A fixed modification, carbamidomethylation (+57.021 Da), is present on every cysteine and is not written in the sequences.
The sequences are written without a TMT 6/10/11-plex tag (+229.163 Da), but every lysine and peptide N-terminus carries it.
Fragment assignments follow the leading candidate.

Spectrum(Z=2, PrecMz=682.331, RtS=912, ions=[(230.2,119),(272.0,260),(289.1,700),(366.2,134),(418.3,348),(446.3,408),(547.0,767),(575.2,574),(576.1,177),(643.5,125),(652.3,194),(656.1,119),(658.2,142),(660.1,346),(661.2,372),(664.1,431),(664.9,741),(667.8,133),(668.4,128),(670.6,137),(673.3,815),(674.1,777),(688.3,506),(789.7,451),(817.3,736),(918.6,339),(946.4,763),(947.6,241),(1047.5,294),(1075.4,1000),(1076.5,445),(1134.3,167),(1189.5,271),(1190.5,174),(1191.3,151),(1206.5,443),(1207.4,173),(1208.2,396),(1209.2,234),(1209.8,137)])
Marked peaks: 1075.4 b(7), 673.3 precursor-H2O²⁺, 547.0 y(4), 946.4 b(6), 817.3 b(5), 289.1 y(2) or a(1), 575.2 b(3), 688.3 b(4), 1076.5 b(7) isotope, 446.3 b(2), 418.3 y(3) or a(2), 918.6 y(7), 1047.5 y(8), 1189.5 b(8), 272.0 y(2)-NH3, 947.6 b(6) isotope, 576.1 b(3) isotope, 1190.5 b(8) isotope, 658.2 y(5)-H2O
Best candidate: SEEIEEENR - 99%
Intensity explained: 60%
Backbone bonds with an ion: 8 of 8
Species: Mus musculus
Precursor neutral mass: 1362.647 Da

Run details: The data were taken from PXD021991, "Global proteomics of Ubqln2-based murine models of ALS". The study's record names Homo sapiens and Mus musculus. Sample details: material: hippocampus; tmt channels: Ubqln2 knockout and wild type littermates mixed; method: TMT10-plex SPS-MS3, Orbitrap Fusion; fraction: 3. Digested with trypsin. Fragmentation was carried out by CID. MS2 resolution: low (0.5 m/z tolerance).